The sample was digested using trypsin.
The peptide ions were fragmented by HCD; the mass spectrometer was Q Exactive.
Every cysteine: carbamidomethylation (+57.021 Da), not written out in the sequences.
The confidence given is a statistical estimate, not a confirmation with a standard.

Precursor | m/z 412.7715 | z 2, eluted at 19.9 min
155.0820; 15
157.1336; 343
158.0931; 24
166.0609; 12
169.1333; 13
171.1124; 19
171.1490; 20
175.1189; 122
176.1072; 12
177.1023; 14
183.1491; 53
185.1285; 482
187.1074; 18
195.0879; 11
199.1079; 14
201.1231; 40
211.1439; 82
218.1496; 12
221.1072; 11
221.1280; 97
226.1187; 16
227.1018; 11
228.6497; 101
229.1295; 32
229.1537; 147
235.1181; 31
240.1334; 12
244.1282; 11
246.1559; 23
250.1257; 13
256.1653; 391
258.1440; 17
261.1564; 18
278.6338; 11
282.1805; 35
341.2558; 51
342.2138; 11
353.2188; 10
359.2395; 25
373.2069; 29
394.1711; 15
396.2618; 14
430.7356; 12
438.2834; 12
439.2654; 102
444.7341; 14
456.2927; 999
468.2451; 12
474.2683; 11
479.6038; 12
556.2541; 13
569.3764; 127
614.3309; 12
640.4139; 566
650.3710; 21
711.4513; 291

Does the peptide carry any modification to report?
None.

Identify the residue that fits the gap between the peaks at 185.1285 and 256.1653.
Peak-to-peak difference 71.0368; matches alanine (A), residue mass 71.0371.

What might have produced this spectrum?
LAAIPIAR 99%

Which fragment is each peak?
157.1336: a2
158.0931: y1-NH3
175.1189: y1
183.1491: int IP-CO
185.1285: b2
211.1439: int IP
228.6497: y4 2+
229.1295: y2-NH3
246.1559: y2
256.1653: b3
282.1805: int AIP
342.2138: y3-NH3
353.2188: int AAIP
359.2395: y3
438.2834: y4-H2O
439.2654: y4-NH3
456.2927: y4
569.3764: y5
640.4139: y6
711.4513: y7

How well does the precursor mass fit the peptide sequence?
The computed m/z is 412.7713; the error is therefore +0.6 ppm.

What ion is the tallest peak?
At m/z 456.2927 the ion is y4, which denotes the last 4 residues (PIAR), charge 1+.

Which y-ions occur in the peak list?
y1, y2, y3, y4, y5, y6 and y7.

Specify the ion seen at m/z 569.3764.
m/z 569.3764, ion y5, the last 5 residues (IPIAR), charge 1+.